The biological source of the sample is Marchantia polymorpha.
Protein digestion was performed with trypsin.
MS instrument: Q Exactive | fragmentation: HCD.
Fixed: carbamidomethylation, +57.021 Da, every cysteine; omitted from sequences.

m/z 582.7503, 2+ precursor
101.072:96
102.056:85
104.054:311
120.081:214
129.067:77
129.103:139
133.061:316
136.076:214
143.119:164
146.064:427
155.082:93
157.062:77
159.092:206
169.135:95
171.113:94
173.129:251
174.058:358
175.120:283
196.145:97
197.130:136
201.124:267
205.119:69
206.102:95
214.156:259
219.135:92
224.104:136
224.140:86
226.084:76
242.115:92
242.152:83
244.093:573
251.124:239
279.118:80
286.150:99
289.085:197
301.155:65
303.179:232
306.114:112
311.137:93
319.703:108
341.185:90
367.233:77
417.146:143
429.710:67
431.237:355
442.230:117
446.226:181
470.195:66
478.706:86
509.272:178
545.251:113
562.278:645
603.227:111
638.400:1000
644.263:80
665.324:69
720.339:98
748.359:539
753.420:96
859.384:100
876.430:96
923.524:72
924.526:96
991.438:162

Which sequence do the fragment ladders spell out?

The precursor at m/z 582.7503 with charge 2+ has a neutral mass of 1163.486 Da.

y series, reading in from the C-terminus, initial value water plus a proton (19.018):
y1 175.120: +156.102 = R
y2 303.179: +128.059 = Q
y3 431.237: +128.058 = Q
y4 562.278: +131.041 = M
y5 748.359: +186.081 = W
y6 876.430: +128.071 = Q
y7 991.438: +115.008 = D
Last y -> MH+ (whole peptide): 173.06 = M with the terminal +42.01

b ions: N-terminus first, starting mass one proton (1.007):
b1 174.058: +173.051 = M with the terminal +42.01
b2 289.085: +115.027 = D
b3 417.146: +128.061 = Q
b4 603.227: +186.081 = W

The peptide that matches is [+42.0106]-MDQWMQQR, with a calculated mass of 1163.485 Da.

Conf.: 0.99
Matched peaks: 101.07 is immonium Q | 104.05 is immonium M | 146.06 is a1+ | 159.09 is immonium W | 174.06 is b1+ | 175.12 is y1+ | 286.15 is y2-NH3+ | 289.09 is b2+ | 303.18 is y2+ | 417.15 is b3+ | 431.24 is y3+ | 545.25 is y4-NH3+ | 562.28 is y4+ | 603.23 is b4+ | 748.36 is y5+ | 859.38 is y6-NH3+ | 876.43 is y6+ | 991.44 is y7+